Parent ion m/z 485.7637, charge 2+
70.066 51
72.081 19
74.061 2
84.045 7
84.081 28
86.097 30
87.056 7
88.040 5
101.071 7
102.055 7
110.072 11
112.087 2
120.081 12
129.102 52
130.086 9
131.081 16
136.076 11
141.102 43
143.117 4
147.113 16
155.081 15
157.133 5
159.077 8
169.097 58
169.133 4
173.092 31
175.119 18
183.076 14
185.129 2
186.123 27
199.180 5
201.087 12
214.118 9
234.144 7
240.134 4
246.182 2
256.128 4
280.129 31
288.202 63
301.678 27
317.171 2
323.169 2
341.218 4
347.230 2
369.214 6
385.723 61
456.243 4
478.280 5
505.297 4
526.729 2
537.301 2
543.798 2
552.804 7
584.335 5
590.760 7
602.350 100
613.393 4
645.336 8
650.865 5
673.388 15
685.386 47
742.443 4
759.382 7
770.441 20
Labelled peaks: 147.113 y(1), 234.144 y(2), 347.230 y(3), 505.297 y(5), 602.350 y(6), 301.678 y(6)^2+, 673.388 y(7), 770.441 y(8), 385.723 y(8)^2+, 201.087 b(2), 129.102 y(1)-18, 130.086 y(1)-17, 584.335 y(6)-18, 183.076 b(2)-18, 280.129 b(3)-18, 102.055 a(1), 173.092 a(2), 131.081 int. SA-28, 141.102 int. AP-28, 157.133 int. AL-28, 159.077 int. SA, 169.097 int. AP, 185.129 int. AL, 240.134 int. APA, 256.128 int. APS, 369.214 int. PSAL, 456.243 int. PSALS, 537.301 int. PAPSAL, 70.066 imm. P, 84.045 imm. E-18, 84.081 imm. K-17, 86.097 imm. L/I
Interpretation: EAPAPSALSK (prob. 99%)
Modifications: none | Monoisotopic mass: 969.5131 Da | Precursor mass error: -0.3 ppm | Explained intensity: 67% | Cleavages seen: 7 of 9 | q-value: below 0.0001 | Protein match: Coatomer subunit beta (100114081, A0A7M7GBU4) | Residues: 707-716 | Observed mass: 969.513 Da | Stretches of unproven order: E1-A2, S6-A7

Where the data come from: Source species: Nasonia vitripennis. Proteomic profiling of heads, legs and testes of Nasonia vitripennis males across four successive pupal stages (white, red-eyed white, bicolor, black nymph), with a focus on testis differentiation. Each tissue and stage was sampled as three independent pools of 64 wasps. Digestion: trypsin. Measured on Q Exactive HF.